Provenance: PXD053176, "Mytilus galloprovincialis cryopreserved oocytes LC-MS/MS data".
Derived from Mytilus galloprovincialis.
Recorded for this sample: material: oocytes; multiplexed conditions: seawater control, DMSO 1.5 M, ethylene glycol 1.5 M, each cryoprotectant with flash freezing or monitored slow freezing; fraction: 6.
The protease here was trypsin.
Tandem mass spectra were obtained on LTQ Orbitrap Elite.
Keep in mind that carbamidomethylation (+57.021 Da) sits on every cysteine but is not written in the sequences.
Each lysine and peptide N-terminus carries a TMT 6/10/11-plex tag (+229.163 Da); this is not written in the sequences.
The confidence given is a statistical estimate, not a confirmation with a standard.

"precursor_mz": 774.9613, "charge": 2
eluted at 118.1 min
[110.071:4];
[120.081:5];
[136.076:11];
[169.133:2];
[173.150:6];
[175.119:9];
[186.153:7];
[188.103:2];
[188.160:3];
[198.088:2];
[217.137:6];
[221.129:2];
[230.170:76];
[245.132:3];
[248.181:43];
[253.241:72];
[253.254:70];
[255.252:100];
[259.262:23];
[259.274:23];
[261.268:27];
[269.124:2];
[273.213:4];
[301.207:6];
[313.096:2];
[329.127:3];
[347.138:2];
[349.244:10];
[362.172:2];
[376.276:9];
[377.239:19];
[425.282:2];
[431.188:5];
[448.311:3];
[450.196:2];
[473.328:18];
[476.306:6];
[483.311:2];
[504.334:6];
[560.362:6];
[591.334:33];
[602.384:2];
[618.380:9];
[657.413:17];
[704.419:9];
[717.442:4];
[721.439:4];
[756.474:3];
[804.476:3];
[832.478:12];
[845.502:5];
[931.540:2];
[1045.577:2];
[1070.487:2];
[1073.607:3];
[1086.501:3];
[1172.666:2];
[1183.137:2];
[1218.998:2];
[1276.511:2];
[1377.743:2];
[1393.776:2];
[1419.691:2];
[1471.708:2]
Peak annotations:
* 376.276 = y1 +K
* 504.334 = y2 +Q
* 618.380 = y3 +N
* 717.442 = y4 +V
* 845.502 = y5 +Q
* 1073.607 = y7 +DI
* 1172.666 = y8 +V
* 377.239 = b1 +F
* 476.306 = b2 +V
* 591.334 = b3 +D
* 704.419 = b4 +I
* 832.478 = b5 +Q
* 931.540 = b6 +V
* 1045.577 = b7 +N
* 349.244 = a1
* 448.311 = a2
* 804.476 = a5
* 120.081 = immonium F
* 230.170 = tag ion
ID: FVDIQVNQK (confidence 99%)
Calculated mass: 1547.9077 Da
Error: +0.2 ppm
Matched intensity: 30%
Backbone bonds with an ion: 8 of 8
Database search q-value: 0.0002
Precursor neutral mass: 1547.908 Da